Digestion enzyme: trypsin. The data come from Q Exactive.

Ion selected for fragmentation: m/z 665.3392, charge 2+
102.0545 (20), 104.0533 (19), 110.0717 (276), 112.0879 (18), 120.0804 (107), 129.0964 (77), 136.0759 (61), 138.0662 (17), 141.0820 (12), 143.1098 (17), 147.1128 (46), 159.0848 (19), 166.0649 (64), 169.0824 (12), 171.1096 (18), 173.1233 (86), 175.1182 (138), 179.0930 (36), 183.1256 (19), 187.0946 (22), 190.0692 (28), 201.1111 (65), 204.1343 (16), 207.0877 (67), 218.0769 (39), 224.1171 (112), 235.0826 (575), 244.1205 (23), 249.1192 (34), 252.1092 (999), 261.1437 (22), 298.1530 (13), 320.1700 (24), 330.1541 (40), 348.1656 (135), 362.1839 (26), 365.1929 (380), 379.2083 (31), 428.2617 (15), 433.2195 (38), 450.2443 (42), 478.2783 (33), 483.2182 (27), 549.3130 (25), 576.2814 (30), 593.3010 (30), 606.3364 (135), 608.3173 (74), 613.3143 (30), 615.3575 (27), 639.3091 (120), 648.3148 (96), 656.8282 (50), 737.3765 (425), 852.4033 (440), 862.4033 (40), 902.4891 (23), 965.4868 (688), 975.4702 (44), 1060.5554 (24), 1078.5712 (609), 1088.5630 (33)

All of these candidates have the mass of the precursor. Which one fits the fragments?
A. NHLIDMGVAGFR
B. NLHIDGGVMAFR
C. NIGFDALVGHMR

Answer: A
Matching b and y ions: 14 for A, 8 for B and 2 for C.

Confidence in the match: confident
Assigned peaks:
b2: 252.1092
y9: 965.4868
y10: 1078.5712
b2-NH3: 235.0826
y8: 852.4033
y7: 737.3765
b3: 365.1929
imm. H: 110.0717
y1: 175.1182
y6: 606.3364
b3-NH3: 348.1656
a2: 224.1171
imm. F: 120.0804
y11++: 608.3173
precursor-NH3++: 656.8282
y4: 450.2443
y4-NH3: 433.2195
b4: 478.2783
y3: 379.2083
b5: 593.3010
b5-NH3: 576.2814
y3-NH3: 362.1839
y5: 549.3130
y10-H2O: 1060.5554
imm. M: 104.0533
imm. R-NH3: 112.0879